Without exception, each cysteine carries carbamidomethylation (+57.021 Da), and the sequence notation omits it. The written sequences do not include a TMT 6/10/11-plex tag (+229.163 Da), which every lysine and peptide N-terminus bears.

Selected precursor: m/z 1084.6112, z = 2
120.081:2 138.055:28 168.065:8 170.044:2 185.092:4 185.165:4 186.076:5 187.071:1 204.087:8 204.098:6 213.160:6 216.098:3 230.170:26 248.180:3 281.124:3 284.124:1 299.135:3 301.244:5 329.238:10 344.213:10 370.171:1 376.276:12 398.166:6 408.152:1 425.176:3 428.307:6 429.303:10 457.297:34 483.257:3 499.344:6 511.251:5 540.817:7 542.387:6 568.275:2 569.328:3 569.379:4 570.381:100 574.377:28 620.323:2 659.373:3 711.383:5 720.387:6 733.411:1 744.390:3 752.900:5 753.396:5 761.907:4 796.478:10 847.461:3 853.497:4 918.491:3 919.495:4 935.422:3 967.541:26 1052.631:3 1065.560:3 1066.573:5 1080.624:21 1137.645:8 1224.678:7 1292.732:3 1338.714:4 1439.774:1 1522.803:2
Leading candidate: NLIPEGNIGSNTTLVLVNA
How sure: confident
Modified residues: only the fixed ones
Monoisotopic mass: 2167.2051 Da
Precursor error: +1.2 ppm
Intensity explained: 59%
Backbone bonds with an ion: 12 of 18
Precursor neutral mass: 2167.208 Da
Termini: one end was not made by the enzyme
Order not shown by the fragments: P4-E5, T13-V17, N18-A19
Assignments: 185.17 int LV-CO, 187.07 y2-NH3, 204.10 y2, 213.16 int LV, 216.10 int NT, 230.17 intact tag, 284.12 int PEG, 344.21 b1, 398.17 int PEGN, 429.30 a2, 457.30 b2, 511.25 int PEGNI, 542.39 a3, 568.28 int PEGNIG, 570.38 b3, 796.48 b5, 853.50 b6, 967.54 b7, 1052.63 a8, 1080.62 b8, 1137.65 b9, 1224.68 b10, 1338.71 b11, 1439.77 b12, 1522.80 b13-H2O

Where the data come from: The sample was taken from Homo sapiens. Conditions of this sample: material: lung tissue; clinical group: never-smoker lung adenocarcinoma without EGFR or ALK alteration; extract: tryptic peptides, high-pH reversed-phase fraction, global proteome; fraction: 2. The peptides come from proteins digested with trypsin. The mass spectrometer used was Q Exactive, with HCD as the fragmentation method.